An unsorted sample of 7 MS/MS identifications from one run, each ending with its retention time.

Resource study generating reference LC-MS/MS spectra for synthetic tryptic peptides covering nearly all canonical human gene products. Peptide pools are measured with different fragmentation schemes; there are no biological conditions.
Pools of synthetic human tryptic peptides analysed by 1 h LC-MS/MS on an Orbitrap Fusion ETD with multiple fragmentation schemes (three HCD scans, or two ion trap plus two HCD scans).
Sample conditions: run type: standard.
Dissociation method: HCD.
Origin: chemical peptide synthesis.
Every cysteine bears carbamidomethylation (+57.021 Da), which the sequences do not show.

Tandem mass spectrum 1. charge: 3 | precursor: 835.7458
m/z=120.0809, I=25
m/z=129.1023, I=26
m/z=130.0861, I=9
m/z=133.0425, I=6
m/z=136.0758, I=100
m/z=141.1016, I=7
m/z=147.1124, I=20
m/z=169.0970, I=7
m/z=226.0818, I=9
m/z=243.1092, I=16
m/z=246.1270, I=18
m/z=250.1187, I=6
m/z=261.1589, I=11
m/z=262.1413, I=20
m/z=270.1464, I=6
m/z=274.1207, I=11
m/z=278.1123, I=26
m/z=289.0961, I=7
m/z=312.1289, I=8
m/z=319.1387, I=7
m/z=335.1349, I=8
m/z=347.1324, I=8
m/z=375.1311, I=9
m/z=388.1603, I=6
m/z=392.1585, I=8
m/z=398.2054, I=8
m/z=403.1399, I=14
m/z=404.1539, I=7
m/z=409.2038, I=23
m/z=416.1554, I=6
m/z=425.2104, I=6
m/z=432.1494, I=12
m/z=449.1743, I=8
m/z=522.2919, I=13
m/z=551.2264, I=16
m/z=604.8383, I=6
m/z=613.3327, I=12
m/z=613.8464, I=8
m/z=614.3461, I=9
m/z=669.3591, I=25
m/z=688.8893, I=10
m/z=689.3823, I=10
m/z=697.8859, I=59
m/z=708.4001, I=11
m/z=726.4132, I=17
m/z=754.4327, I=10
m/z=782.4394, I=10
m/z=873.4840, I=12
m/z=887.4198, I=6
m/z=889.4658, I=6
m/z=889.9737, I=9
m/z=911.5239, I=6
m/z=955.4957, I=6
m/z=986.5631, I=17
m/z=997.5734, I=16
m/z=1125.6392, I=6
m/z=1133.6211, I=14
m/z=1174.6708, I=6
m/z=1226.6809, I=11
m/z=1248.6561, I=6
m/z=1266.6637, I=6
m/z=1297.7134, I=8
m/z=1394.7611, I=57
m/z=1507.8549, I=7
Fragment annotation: 147.1124 [y1 +K], 262.1413 [y2 +D], 409.2038 [y3 +F], 522.2919 [y4 +L], 669.3591 [y5 +F], 782.4394 [y6 +I], 997.5734 [y8 +SK], 1125.6392 [y9 +Q], 1226.6809 [y10 +T], 613.8464 [y10²⁺], 1297.7134 [y11 +A], 1394.7611 [y12 +P], 697.8859 [y12²⁺], 1507.8549 [y13 +L], 754.4327 [y13²⁺], 955.4957 [y16²⁺ +NQC], 278.1123 [b3 +GGY], 392.1585 [b4 +N], 449.1743 [b5 +G], 129.1023 [y1-H2O], 130.0861 [y1-NH3], 604.8383 [y10-H2O²⁺], 688.8893 [y12-H2O²⁺], 689.3823 [y12-NH3²⁺], 889.4658 [y15-H2O²⁺], 889.9737 [y15-NH3²⁺], 375.1311 [b4-NH3], 432.1494 [b5-NH3], 250.1187 [a3], 141.1016 [int. PA-CO], 169.0970 [int. PA], 243.1092 [int. NQ], 246.1270 [int. CL-CO], 261.1589 [int. IF], 270.1464 [int. PAT], 274.1207 [int. CL], 289.0961 [int. QC], 319.1387 [int. NGF], 335.1349 [int. GYN], 398.2054 [int. PATQ], 403.1399 [int. NQC], 613.3327 [int. PATQSK], 120.0809 [Imm-F], 133.0425 [Imm-C(cam)], 136.0758 [Imm-Y], 614.3461 [y10²⁺ iso1]
Assignment: GGYNGFNQCLPATQSKIFLFDK
Confidence: 99%
RT (min): 46.4

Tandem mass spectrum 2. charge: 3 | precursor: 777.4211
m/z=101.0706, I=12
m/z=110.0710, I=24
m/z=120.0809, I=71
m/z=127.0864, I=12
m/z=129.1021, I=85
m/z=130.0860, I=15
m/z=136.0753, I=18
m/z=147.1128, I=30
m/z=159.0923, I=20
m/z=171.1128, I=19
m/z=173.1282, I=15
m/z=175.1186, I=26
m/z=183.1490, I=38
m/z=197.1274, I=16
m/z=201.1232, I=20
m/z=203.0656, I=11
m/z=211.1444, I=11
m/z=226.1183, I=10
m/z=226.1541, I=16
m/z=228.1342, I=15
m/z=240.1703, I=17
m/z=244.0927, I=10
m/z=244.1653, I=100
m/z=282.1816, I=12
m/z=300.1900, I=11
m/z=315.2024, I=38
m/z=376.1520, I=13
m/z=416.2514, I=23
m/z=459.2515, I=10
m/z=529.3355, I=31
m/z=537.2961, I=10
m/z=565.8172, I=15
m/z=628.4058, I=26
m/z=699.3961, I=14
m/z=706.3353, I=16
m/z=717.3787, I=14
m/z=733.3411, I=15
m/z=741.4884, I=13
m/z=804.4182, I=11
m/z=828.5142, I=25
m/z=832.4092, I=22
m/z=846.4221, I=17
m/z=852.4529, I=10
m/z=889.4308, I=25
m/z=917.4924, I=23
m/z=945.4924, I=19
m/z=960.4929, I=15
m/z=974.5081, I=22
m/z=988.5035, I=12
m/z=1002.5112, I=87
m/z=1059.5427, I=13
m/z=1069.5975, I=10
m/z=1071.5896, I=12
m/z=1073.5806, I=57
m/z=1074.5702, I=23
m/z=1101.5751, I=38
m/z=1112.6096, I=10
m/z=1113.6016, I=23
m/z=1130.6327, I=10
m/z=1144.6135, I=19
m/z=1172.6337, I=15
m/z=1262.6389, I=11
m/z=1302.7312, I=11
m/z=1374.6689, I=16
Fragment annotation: 147.1128 [y1 +K], 244.1653 [y2 +P], 315.2024 [y3 +A], 416.2514 [y4 +T], 529.3355 [y5 +L], 628.4058 [y6 +V], 741.4884 [y7 +L], 828.5142 [y8 +S], 1071.5896 [y10 +DQ], 171.1128 [b2 +IG], 228.1342 [b3 +G], 717.3787 [b6 +FWR], 846.4221 [b7 +E], 945.4924 [b8 +V], 1002.5112 [b9 +G], 1101.5751 [b10 +V], 1172.6337 [b11 +A], 1374.6689 [b13 +SD], 129.1021 [y1-H2O], 130.0860 [y1-NH3], 226.1541 [y2-H2O], 917.4924 [a8], 1073.5806 [a10], 173.1282 [int. SL-CO], 201.1232 [int. SL], 203.0656 [int. SD], 244.0927 [int. DQ], 282.1816 [int. SLV-H2O], 300.1900 [int. SLV], 101.0706 [Imm-Q], 120.0809 [Imm-F], 159.0923 [Imm-W]
Assignment: IGGFWREVGVASDQSLVLTAPK
Confidence: 99%
RT (min): 48.1

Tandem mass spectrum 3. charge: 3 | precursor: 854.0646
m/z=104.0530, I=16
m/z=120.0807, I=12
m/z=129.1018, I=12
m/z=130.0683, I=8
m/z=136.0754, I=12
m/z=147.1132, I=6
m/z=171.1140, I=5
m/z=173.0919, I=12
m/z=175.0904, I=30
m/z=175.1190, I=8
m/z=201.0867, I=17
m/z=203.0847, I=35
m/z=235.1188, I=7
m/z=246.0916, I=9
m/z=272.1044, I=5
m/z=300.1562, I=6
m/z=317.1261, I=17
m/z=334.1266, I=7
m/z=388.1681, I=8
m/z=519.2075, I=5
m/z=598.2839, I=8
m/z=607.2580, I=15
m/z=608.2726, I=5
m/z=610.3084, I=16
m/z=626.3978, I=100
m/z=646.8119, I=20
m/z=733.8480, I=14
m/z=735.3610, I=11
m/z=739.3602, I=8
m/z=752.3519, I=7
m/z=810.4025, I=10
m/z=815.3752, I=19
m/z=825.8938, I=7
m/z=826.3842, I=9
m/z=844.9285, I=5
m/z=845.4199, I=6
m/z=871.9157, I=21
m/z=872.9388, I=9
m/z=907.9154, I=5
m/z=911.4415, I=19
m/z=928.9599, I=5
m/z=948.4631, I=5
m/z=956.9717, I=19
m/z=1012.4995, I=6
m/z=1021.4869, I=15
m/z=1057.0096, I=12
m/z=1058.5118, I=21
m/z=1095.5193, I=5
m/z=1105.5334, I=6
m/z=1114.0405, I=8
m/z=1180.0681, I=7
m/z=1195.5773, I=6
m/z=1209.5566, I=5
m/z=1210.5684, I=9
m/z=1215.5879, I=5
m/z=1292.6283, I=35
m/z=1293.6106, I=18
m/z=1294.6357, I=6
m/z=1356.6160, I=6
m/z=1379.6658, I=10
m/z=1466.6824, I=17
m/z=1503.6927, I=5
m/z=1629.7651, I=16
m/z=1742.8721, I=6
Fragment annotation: 147.1132 [y1 +K], 610.3084 [y4 +CRF], 739.3602 [y5 +E], 810.4025 [y6 +A], 911.4415 [y7 +T], 1058.5118 [y8 +F], 1195.5773 [y9 +H], 598.2839 [y9²⁺], 1292.6283 [y10 +P], 646.8119 [y10²⁺], 1379.6658 [y11 +S], 1466.6824 [y12 +S], 733.8480 [y12²⁺], 1629.7651 [y13 +Y], 815.3752 [y13²⁺], 871.9157 [y14²⁺ +L], 956.9717 [y16²⁺ +GL], 1021.4869 [y17²⁺ +E], 1057.0096 [y18²⁺ +A], 1114.0405 [y19²⁺ +N], 203.0847 [b2 +MA], 334.1266 [b3 +M], 519.2075 [b5 +NA], 129.1018 [y1-H2O], 948.4631 [y16-NH3²⁺], 1012.4995 [y17-H2O²⁺], 1105.5334 [y19-NH3²⁺], 175.0904 [a2], 171.1140 [int. GL], 173.0919 [int. TA], 201.0867 [int. AE], 235.1188 [int. PH], 246.0916 [int. MN], 300.1562 [int. EGL], 317.1261 [int. AMN], 388.1681 [int. AMNA], 104.0530 [Imm-M], 120.0807 [Imm-F], 136.0754 [Imm-Y]
Assignment: MAMNAEGLLYSSPHFTAECRFK
Confidence: 99%
RT (min): 42.2

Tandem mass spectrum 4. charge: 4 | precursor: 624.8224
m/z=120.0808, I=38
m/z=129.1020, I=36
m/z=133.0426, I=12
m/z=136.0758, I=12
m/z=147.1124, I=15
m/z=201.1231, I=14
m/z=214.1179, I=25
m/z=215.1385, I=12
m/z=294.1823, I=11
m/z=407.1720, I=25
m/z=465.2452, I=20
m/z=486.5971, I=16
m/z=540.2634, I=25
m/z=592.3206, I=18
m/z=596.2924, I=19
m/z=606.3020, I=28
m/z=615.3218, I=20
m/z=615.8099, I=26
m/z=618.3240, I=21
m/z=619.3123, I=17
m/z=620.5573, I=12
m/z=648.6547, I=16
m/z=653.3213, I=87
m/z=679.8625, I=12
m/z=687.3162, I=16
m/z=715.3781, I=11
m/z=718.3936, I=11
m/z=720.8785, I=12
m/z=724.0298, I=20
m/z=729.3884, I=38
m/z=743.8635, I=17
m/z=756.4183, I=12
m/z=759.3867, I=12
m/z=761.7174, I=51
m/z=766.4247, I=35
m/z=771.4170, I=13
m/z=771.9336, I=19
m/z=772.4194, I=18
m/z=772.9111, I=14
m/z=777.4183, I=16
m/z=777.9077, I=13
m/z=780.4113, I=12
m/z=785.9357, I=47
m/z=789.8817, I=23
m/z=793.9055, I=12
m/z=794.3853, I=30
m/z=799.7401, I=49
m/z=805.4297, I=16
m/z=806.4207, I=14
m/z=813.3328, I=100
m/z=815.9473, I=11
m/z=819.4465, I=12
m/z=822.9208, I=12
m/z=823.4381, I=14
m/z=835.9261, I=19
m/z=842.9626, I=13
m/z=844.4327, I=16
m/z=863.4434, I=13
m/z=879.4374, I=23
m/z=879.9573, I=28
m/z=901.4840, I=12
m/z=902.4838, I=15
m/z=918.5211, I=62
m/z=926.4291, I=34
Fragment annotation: 147.1124 [y1 +K], 294.1823 [y2 +F], 465.2452 [y4 +GN], 596.2924 [y5 +M], 813.3328 [y7 +CG], 407.1720 [y7²⁺], 926.4291 [y8 +L], 789.8817 [y14²⁺], 724.0298 [y19³⁺], 761.7174 [y20³⁺ +L], 799.7401 [y21³⁺ +N], 214.1179 [b2 +VN], 805.4297 [b7], 918.5211 [b8 +I], 729.3884 [b13²⁺], 486.5971 [b13³⁺], 785.9357 [b14²⁺ +I], 615.3218 [b16³⁺ +LC], 129.1020 [y1-H2O], 901.4840 [b8-NH3], 720.8785 [b13-NH3²⁺], 777.4183 [b14-NH3²⁺], 620.5573 [precursor-NH3⁴⁺], 540.2634 [int. PKGPC], 120.0808 [Imm-F], 133.0426 [Imm-C(cam)]
Assignment: VNLLNHNIPKGPCILCGMGNFK
Confidence: 99%
RT (min): 43.7

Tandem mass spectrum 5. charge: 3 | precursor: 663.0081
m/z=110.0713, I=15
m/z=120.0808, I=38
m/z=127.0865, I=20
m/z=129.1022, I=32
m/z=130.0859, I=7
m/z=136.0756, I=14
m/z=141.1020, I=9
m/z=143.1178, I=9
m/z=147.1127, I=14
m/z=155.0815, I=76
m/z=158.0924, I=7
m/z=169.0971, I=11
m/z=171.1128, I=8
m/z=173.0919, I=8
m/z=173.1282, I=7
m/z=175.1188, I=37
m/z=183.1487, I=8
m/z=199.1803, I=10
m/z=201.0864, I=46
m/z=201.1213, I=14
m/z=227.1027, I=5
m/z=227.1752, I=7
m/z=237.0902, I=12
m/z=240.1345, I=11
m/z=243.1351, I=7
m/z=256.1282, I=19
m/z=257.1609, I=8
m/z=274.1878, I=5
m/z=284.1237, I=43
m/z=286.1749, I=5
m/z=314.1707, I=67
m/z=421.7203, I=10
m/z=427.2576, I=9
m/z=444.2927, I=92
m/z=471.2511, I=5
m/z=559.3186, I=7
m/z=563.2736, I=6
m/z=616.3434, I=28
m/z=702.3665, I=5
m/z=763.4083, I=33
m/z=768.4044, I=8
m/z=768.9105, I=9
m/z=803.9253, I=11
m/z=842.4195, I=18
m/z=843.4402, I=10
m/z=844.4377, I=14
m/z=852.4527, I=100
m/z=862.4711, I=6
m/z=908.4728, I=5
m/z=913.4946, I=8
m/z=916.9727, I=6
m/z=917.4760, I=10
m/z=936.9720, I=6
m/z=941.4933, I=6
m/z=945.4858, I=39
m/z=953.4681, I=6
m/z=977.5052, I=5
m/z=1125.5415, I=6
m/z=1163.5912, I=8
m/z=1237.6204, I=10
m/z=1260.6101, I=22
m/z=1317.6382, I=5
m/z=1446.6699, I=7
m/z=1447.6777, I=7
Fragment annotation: 175.1188 [y1 +R], 274.1878 [y2 +V], 444.2927 [y4 +GL], 559.3186 [y5 +D], 616.3434 [y6 +G], 763.4083 [y7 +F], 862.4711 [y8 +V], 1237.6204 [y12], 768.4044 [y15²⁺ +AAR], 803.9253 [y16²⁺ +A], 852.4527 [y17²⁺ +P], 916.9727 [y18²⁺ +E], 945.4858 [y19²⁺ +G], 155.0815 [b2 +PG], 284.1237 [b3 +E], 1125.5415 [b12], 563.2736 [b12²⁺], 158.0924 [y1-NH3], 257.1609 [y2-NH3], 1163.5912 [y11-NH3], 843.4402 [y17-H2O²⁺], 936.9720 [y19-NH3²⁺], 127.0865 [a2], 256.1282 [a3], 141.1020 [int. PA-CO], 143.1178 [int. GL-CO], 169.0971 [int. PA], 171.1128 [int. GL], 227.1027 [int. EP], 240.1345 [int. PAA], 120.0808 [Imm-F], 768.9105 [y15²⁺ iso1], 917.4760 [y18²⁺ iso1]
Assignment: PGEPAAARGGFNVFGDGLVR
Confidence: 99%
RT (min): 43.3

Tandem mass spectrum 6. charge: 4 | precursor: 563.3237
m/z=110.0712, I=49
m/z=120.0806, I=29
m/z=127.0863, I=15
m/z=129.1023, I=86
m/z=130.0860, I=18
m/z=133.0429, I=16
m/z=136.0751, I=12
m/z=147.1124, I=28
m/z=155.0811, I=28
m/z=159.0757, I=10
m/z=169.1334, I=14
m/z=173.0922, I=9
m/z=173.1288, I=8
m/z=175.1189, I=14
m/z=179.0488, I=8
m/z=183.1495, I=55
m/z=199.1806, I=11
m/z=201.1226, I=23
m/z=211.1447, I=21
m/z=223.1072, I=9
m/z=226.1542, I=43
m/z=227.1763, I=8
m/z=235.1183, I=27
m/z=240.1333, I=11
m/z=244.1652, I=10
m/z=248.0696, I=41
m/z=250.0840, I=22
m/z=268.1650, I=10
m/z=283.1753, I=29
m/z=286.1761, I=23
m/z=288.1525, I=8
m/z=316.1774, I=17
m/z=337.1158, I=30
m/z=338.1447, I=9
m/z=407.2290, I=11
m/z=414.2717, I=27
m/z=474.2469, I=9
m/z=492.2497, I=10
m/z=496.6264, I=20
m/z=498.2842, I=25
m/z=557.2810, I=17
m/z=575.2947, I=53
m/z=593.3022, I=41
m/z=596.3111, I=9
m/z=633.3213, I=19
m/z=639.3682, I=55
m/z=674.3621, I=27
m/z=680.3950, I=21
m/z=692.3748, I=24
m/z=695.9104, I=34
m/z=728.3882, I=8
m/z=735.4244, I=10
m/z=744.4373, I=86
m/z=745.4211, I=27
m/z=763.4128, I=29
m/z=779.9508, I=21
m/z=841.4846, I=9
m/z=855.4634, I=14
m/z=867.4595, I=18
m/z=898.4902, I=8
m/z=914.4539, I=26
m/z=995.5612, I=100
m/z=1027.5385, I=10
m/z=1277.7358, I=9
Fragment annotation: 147.1124 [y1 +K], 744.4373 [y6], 841.4846 [y7 +P], 995.5612 [y9 +PG], 498.2842 [y9²⁺], 1277.7358 [y12 +GPK], 639.3682 [y12²⁺], 695.9104 [y13²⁺ +L], 496.6264 [y14³⁺ +P], 779.9508 [y15²⁺ +A], 235.1183 [b2 +HP], 593.3022 [b6], 692.3748 [b7 +V], 763.4128 [b8 +A], 129.1023 [y1-H2O], 130.0860 [y1-NH3], 735.4244 [y14-H2O²⁺], 316.1774 [b3-H2O], 474.2469 [b5-H2O], 575.2947 [b6-H2O], 288.1525 [b6-H2O²⁺], 674.3621 [b7-H2O], 127.0863 [int. GP-CO], 155.0811 [int. GP], 159.0757 [int. GT], 173.1288 [int. TV-CO], 183.1495 [int. PL-CO], 201.1226 [int. TV], 211.1447 [int. PL], 226.1542 [int. PK], 268.1650 [int. VAP], 283.1753 [int. GPK], 110.0712 [Imm-H]
Assignment: HPVGTTVAPLGPKPGPVVRNEK
Confidence: 99%
RT (min): 25.0

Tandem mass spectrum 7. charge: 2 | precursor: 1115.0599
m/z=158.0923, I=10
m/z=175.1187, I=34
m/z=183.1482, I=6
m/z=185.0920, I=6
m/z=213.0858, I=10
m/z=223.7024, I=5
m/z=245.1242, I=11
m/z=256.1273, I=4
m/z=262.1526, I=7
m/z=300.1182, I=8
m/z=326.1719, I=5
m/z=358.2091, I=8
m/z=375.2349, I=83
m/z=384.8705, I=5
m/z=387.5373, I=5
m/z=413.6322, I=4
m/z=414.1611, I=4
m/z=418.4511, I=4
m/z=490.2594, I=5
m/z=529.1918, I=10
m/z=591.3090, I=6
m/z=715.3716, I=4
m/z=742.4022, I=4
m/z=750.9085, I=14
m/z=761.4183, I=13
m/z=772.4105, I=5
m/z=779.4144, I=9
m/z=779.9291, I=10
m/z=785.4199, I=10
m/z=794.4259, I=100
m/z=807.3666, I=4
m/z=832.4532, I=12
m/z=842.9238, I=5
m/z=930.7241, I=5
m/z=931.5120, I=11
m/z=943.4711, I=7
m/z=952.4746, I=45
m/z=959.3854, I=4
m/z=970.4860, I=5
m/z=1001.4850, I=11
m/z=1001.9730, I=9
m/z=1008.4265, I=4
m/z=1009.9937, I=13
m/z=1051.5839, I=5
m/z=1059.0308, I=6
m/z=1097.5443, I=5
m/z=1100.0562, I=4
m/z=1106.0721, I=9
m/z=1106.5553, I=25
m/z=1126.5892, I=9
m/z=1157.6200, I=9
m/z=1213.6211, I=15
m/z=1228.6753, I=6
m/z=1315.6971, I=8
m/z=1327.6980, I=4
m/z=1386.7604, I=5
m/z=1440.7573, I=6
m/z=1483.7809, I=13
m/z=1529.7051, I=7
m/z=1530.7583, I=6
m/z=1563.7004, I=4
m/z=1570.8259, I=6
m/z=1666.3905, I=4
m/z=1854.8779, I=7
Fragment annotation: 175.1187 [y1 +R], 262.1526 [y2 +S], 375.2349 [y3 +L], 490.2594 [y4 +D], 591.3090 [y5 +T], 761.4183 [y7 +GI], 832.4532 [y8 +A], 931.5120 [y9 +V], 750.9085 [y15²⁺], 794.4259 [y16²⁺ +S], 952.4746 [y19²⁺ +SND], 1009.9937 [y20²⁺ +D], 326.1719 [b3 +LPD], 1854.8779 [b19], 158.0923 [y1-NH3], 245.1242 [y2-NH3], 358.2091 [y3-NH3], 1157.6200 [y11-NH3], 1228.6753 [y12-NH3], 1315.6971 [y13-NH3], 1483.7809 [y15-NH3], 742.4022 [y15-NH3²⁺], 1570.8259 [y16-NH3], 785.4199 [y16-H2O²⁺], 842.9238 [y17-H2O²⁺], 943.4711 [y19-H2O²⁺], 1001.4850 [y20-NH3²⁺], 183.1482 [a2], 1106.5553 [precursor-NH3²⁺], 185.0920 [int. SP], 213.0858 [int. PD], 256.1273 [int. SPA], 300.1182 [int. PDS], 414.1611 [int. PDSN], 529.1918 [int. PDSND]
Assignment: LPDSNDSPASASRVAGITDLSR
Confidence: 99%
RT (min): 35.3